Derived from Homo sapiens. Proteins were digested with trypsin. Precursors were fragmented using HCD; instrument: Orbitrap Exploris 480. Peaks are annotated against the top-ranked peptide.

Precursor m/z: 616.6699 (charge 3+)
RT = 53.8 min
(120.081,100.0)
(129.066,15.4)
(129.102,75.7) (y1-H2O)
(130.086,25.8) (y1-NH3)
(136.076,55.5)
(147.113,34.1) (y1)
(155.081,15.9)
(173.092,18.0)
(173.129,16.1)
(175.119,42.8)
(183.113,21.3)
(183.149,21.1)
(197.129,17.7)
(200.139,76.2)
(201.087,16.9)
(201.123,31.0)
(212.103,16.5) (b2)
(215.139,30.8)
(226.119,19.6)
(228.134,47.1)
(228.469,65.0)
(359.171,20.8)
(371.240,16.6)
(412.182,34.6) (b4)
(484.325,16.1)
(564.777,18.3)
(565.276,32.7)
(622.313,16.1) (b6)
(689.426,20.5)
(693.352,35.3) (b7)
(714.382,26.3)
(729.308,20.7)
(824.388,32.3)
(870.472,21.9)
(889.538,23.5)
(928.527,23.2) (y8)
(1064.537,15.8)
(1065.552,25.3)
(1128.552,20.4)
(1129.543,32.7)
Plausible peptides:
#1 NPAEPIAVQNNQQLALK [0.90]
Calculated monoisotopic mass: 1846.9901 Da; Matched intensity: 22%; Backbone bonds with an ion: 6 of 16; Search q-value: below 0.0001; Taxon: Homo sapiens; Neutral mass: 1846.988 Da